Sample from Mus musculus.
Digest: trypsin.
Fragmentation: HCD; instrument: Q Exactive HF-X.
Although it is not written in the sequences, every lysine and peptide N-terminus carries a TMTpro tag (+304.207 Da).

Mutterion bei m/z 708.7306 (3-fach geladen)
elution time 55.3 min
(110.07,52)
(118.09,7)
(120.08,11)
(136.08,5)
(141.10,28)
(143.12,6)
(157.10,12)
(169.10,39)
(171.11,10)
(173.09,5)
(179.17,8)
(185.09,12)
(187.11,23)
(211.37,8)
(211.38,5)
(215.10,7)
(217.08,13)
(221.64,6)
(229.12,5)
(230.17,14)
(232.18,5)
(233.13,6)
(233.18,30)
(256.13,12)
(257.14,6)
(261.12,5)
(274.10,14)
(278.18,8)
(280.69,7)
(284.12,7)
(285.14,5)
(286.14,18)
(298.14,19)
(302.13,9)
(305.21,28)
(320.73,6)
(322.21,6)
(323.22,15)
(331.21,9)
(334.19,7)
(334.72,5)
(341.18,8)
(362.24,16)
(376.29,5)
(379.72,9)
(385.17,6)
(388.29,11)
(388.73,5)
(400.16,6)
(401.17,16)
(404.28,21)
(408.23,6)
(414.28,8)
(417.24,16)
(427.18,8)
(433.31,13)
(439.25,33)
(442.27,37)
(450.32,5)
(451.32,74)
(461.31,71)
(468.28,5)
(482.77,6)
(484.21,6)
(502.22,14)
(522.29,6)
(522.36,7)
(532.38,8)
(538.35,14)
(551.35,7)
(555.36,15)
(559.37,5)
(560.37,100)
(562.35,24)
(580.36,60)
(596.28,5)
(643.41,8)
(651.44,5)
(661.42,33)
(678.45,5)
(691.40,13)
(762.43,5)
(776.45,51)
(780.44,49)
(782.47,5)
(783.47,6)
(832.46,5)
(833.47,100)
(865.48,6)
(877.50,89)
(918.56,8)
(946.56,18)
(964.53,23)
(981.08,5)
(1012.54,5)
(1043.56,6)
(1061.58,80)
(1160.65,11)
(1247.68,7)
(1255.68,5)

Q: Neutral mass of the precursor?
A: 2123.170 Da, the result of (m/z minus 1.00728) times 3.

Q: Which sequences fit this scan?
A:
1) GVVTN[Deamidated]GLDVSPAEEK (confidence 99%)

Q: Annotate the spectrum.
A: 141.10 [internal PA-CO] | 143.12 [internal GL-CO] | 157.10 [internal SP-CO] | 169.10 [internal PA] | 171.11 [internal GL] | 185.09 [internal SP] | 187.11 [internal VS] | 215.10 [internal DV] | 217.08 [internal TN[Deamidated]] | 229.12 [internal LD] | 256.13 [internal SPA] | 274.10 [internal TN[Deamidated]G] | 284.12 [internal DVS-H2O] | 286.14 [internal N[Deamidated]GL] | 298.14 [internal PAE] | 302.13 [internal DVS] | 305.21 [tag ion] | 362.24 [b1] | 385.17 [internal SPAE] | 401.17 [internal N[Deamidated]GLD] | 427.18 [internal PAEE] | 433.31 [a2] | 439.25 [y5 2+] | 451.32 [y1] | 461.31 [b2] | 482.77 [y6 2+] | 532.38 [a3] | 560.37 [b3] | 562.35 [y2-H2O] | 580.36 [y2] | 643.41 [b4-H2O] | 661.42 [b4] | 691.40 [y3-H2O] | 762.43 [y4-H2O] | 776.45 [b5] | 780.44 [y4] | 833.47 [b6] | 877.50 [y5] | 918.56 [a7] | 946.56 [b7] | 964.53 [y6] | 1043.56 [b8-H2O] | 1061.58 [b8] | 1160.65 [b9] | 1247.68 [b10]

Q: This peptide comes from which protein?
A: Neurofilament medium polypeptide (Nefm, P08553), residues 760 to 774.

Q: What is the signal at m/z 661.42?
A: That peak, m/z 661.42, is b4: the first 4 residues (GVVT), charge 1+.